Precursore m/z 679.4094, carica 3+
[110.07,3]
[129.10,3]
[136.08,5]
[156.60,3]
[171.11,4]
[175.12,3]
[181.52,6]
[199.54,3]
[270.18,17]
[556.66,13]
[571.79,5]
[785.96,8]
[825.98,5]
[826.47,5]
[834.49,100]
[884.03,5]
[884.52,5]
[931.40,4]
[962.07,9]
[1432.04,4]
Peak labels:
y1 +R	175.12
y14++	785.96
y15++ +P	834.49
y16++ +V	884.03
y18++ +GV	962.07
b2 +LG	171.11
b3 +V	270.18
y15-NH3++	825.98
imm(H)	110.07
Match: LGVVPSGLLRPIVHPPTQR (fairly high)
Molecular formula: C93H158N28O23
Error: +0.4 ppm
Explained intensity: 73%
Bond coverage: 6 of 18
Species: Toxoplasma gondii

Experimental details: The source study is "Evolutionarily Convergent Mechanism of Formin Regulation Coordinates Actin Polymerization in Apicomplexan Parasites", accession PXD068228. Derived from Toxoplasma gondii ME49. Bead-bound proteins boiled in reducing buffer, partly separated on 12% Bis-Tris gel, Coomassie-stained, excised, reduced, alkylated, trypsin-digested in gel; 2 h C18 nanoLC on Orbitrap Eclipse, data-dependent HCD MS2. The sample: strain: ME49; extract: in-gel tryptic digest. The digest was prepared with trypsin. The spectra were recorded on Orbitrap Eclipse.